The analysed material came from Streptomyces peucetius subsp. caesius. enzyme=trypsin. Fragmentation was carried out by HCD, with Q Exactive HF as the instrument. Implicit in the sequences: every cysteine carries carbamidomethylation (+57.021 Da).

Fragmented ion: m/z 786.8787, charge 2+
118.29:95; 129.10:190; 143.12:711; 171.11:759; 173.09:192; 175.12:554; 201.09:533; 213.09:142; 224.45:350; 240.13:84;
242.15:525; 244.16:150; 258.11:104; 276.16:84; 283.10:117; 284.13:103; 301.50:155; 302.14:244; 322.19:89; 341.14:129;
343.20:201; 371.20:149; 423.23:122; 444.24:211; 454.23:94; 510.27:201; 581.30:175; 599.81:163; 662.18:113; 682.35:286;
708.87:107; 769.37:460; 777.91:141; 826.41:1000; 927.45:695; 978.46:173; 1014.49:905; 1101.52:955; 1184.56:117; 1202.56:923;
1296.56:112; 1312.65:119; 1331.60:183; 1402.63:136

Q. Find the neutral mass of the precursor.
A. The value is 1571.743 Da, the product of (m/z − 1.00728) and 2.

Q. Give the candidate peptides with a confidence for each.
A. GIAETSSTGSTASTFR
Probability: 99%

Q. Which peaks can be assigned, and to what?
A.
a(2)	143.12
b(2)	171.11
internal TA	173.09
y(1)	175.12
internal AE	201.09
b(3)	242.15
internal AET-18	284.13
internal AET	302.14
y(2)	322.19
a(4)	343.20
b(4)	371.20
y(3)	423.23
b(5)-18	454.23
y(4)	510.27
y(5)	581.30
y(6)	682.35
y(8)	826.41
y(9)	927.45
y(10)	1014.49
y(11)	1101.52
y(12)-18	1184.56
y(12)	1202.56
y(13)	1331.60
y(14)	1402.63

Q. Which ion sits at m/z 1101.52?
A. m/z: 1101.52 | Ion: y(11) | Description: the last 11 residues (SSTGSTASTFR), charge 1+

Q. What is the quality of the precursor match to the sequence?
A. The theoretical value, m/z 786.8786, yields a relative error of +0.1 ppm.

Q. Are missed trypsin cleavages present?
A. The peptide contains none.